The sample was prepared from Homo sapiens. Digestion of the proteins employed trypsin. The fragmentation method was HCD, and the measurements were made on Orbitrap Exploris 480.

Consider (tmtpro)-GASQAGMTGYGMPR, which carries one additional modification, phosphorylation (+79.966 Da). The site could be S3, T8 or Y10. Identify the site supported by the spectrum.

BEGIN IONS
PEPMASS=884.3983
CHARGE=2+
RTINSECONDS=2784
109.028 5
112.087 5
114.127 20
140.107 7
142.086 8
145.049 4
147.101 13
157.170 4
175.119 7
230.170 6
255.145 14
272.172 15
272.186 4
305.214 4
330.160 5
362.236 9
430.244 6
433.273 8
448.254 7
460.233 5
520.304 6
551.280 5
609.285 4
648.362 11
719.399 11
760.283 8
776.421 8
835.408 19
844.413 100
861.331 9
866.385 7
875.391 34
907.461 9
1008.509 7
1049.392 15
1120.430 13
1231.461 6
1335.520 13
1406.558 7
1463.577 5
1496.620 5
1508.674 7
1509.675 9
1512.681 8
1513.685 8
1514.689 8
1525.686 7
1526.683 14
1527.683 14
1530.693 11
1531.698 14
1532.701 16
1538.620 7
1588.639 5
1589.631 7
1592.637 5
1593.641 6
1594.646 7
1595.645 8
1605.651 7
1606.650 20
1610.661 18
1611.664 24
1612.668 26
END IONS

It is Y10, and not T8, that fits y6 at 760.283 and b8 at 1008.509. With the modification on Y10 there is a fit to b4 at 648.362, y9 at 1049.392 and y10 at 1120.430; with it on S3 there is not. The peptide is (tmtpro)-GASQAGMTGY(ph)GMPR, with the modification on Y10.

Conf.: 0.99
Peak labels: immonium R-NH3 = 112.087, y1 = 175.119, y2-NH3 = 255.145, y2 = 272.172, whole tag = 305.214, b1 = 362.236, b2 = 433.273, y4 = 460.233, b3 = 520.304, b4 = 648.362, b5 = 719.399, y6 = 760.283, b6 = 776.421, precursor-H3PO4 2+ = 835.408, y7 = 861.331, precursor-H2O 2+ = 875.391, b7 = 907.461, b8 = 1008.509, y9 = 1049.392, y10 = 1120.430, y11-NH3 = 1231.461, y12 = 1335.520, y13 = 1406.558, b12 = 1496.620